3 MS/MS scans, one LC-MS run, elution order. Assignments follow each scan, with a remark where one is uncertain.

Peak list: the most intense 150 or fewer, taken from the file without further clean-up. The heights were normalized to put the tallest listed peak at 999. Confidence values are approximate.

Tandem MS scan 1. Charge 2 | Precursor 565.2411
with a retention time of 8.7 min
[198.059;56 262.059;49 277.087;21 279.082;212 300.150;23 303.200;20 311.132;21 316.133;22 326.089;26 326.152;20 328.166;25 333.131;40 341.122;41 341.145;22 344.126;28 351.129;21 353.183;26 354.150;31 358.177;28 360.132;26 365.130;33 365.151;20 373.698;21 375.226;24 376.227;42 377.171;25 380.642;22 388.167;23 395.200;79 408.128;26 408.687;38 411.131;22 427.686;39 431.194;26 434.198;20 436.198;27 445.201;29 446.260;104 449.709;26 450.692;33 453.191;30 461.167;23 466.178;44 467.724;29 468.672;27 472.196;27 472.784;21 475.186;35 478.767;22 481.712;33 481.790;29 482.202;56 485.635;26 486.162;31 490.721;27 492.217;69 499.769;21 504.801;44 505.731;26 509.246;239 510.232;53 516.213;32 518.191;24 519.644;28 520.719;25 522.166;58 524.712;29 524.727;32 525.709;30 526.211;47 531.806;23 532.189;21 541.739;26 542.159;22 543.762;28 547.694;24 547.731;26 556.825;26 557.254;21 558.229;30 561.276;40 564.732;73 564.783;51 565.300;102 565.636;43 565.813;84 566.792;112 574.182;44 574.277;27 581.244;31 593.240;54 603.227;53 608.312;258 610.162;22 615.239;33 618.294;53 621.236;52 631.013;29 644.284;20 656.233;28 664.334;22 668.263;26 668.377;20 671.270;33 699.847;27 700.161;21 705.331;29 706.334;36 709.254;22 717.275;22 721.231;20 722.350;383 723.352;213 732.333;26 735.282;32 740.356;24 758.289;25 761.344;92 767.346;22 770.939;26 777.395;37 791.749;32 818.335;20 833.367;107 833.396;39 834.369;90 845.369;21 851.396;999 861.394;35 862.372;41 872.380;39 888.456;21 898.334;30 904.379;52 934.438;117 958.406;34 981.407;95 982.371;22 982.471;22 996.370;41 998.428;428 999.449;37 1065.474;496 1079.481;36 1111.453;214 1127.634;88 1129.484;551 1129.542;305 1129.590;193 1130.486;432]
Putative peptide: MM[Oxidation]ENVNYGR (95%)
Molecular formula: C45H72N14O16S2
Bond coverage: 7 of 8
Termini: one end was not made by the enzyme
Annotated peaks: 279.082 b2 | 344.126 b3-CH4SO | 395.200 y3 | 408.128 b3 | 434.198 internal-VNYG | 490.721 y8-H2O++ | 492.217 y4-NH3 | 509.246 y4 | 522.166 b4 | 593.240 a5 | 603.227 b5-H2O | 608.312 y5 | 621.236 b5 | 705.331 y6-NH3 | 717.275 b6-H2O | 722.350 y6 | 723.352 y6 isotope | 735.282 b6 | 833.396 y7-H2O | 851.396 y7 | 898.334 b7 | 934.438 y8-CH4SO | 981.407 y8-NH3 | 998.428 y8

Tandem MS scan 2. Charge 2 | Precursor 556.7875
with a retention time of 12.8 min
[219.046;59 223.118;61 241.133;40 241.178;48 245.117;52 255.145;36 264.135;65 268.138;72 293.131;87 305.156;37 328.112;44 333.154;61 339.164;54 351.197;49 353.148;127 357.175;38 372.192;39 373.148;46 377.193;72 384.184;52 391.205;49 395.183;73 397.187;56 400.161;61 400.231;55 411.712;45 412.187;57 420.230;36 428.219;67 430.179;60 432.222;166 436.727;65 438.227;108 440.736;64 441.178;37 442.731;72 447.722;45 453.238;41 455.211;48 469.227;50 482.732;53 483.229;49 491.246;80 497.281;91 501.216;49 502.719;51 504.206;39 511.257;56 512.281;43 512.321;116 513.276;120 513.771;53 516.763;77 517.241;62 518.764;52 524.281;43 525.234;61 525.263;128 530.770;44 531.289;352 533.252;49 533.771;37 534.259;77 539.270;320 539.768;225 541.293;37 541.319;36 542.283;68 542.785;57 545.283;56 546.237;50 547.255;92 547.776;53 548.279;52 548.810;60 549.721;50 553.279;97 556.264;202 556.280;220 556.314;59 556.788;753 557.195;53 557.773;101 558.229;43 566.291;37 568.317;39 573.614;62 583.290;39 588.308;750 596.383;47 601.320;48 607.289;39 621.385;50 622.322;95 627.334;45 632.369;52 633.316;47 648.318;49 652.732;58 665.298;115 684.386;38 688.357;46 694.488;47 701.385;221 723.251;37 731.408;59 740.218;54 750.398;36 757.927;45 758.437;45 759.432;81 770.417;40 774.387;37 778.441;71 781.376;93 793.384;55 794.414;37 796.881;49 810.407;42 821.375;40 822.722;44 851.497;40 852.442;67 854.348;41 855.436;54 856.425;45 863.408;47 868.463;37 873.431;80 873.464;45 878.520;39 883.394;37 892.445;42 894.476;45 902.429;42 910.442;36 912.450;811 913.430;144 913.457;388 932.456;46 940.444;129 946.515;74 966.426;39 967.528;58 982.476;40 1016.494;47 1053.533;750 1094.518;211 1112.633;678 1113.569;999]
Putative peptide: SLGGD[Dehydrated]LGVEQR (80%); alternatively anything else (20%)
Annotated peaks: 339.164 internal-VEQ-H2O | 351.197 y6++ | 357.175 internal-VEQ | 384.184 a5 | 412.187 b5 | 428.219 y8++ | 432.222 y3 | 447.722 y9-H2O++ | 513.276 y10++ | 525.263 b6 | 531.289 y4 | 547.776 p-H2O++ | 548.279 p-H2O++ isotope | 556.788 p++ | 588.308 y5 | 701.385 y6 | 781.376 y7-NH3 | 810.407 b9 | 855.436 y8 | 912.450 y9 | 913.457 y9 isotope

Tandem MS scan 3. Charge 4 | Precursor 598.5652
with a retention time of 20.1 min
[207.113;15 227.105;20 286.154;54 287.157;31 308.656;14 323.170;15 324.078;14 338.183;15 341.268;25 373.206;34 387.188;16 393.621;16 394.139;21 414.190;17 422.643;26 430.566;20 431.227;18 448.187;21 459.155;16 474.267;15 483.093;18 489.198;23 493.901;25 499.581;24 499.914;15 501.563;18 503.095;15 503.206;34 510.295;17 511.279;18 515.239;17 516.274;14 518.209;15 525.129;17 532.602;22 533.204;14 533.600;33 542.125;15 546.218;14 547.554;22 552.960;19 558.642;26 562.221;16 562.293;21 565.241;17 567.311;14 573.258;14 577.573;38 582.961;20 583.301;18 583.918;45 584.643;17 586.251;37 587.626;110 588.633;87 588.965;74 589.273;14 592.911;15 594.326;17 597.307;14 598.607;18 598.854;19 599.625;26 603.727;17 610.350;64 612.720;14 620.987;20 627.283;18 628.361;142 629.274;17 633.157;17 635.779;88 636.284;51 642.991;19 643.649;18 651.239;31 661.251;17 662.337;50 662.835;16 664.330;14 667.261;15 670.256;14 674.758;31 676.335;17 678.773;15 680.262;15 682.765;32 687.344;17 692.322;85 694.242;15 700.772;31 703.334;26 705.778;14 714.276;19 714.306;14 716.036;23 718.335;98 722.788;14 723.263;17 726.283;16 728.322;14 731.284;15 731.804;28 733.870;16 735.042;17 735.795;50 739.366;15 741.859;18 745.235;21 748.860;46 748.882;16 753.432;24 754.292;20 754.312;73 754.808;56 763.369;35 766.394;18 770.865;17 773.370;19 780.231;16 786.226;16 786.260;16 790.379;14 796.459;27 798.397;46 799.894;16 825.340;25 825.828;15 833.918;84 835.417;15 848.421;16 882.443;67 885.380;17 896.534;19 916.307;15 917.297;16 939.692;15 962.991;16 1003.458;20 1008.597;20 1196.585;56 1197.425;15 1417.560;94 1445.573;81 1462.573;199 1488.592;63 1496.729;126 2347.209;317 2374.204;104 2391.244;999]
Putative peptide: KLVEGTPAVILEAVSKDEANAAK, carrying a calcium ion in place of two protons (+37.947 Da) at an undetermined site (40%); alternatively anything else (60%)
Annotated peaks: 387.188 internal-VEGT | 474.267 y5 | 499.581 y14+++ | 499.914 y14+++ isotope | 510.295 b5-NH3 | 532.602 y15+++ | 558.642 b16+++ | 610.350 b6-H2O | 628.361 b6 | 635.779 y12++ | 636.284 y12++ isotope | 692.322 y13++ | 718.335 y7 | 748.860 y14++ | 796.459 b8 | 798.397 y15++ | 833.918 y16++ | 882.443 y17++ | 1008.597 b10 | 1496.729 y14 | 2391.244 p

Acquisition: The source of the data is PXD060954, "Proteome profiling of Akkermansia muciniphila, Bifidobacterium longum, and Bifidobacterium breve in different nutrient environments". Organism: Akkermansia muciniphila ATCC BAA-835. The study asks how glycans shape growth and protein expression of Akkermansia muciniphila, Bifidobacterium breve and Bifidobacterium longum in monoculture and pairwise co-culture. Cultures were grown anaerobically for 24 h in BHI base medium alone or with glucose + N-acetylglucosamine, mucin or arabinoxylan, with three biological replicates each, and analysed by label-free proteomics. The sample: strain: ATCC BAA-835; treatment: monoculture; medium: BHI base medium; material: cell pellet; time: 24 h. The digestion used trypsin. Which instrument? timsTOF Pro.